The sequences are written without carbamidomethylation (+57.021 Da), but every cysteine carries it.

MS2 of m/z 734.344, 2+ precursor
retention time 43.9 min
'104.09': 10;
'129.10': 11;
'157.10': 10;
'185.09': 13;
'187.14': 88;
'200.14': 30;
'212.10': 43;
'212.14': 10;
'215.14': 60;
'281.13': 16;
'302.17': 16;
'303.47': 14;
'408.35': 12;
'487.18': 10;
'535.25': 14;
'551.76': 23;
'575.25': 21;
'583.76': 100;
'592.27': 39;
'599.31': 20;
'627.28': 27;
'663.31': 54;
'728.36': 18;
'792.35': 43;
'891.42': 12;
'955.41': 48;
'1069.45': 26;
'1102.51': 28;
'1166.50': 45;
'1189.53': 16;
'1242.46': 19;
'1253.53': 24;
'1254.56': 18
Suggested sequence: TLSPNYEAGSM[Oxidation]GPK - 0.99
Modified residues: oxidation on M11 | Matched intensity: 79% | Backbone bonds with an ion: 8 of 13 | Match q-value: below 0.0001 | Source protein: Glucose-6-phosphate 1-dehydrogenase (zwf, A0ABN3ZDJ3) | Residues: 461-474 | Taxon: Bacillus atrophaeus | Measured neutral mass: 1466.673 Da | Order not fixed by the main ion series: T1-L2, S10-K14
Peak assignments: y5 at 535.25 | y6 +G at 592.27 | y7 +A at 663.31 | y8 +E at 792.35 | y9 +Y at 955.41 | y10 +N at 1069.45 | y11 +P at 1166.50 | y11^2 at 583.76 | y12 +S at 1253.53 | y12^2 at 627.28 | b2 +TL at 215.14 | b3 +S at 302.17 | y1-18 at 129.10 | y6-17 at 575.25 | y7-64 at 599.31 | y9-64 at 891.42 | y11-64 at 1102.51 | a2 at 187.14 | internal SP-28 at 157.10 | internal SP at 185.09 | internal PN at 212.10

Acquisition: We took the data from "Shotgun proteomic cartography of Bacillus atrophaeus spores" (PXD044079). Sample from Bacillus atrophaeus ATCC 9372. Conditions of this sample: strain: ATCC 9372; material: spores; extract: SDS-PAGE single band, trypsin digest. Digest: trypsin. Run on Q Exactive HF.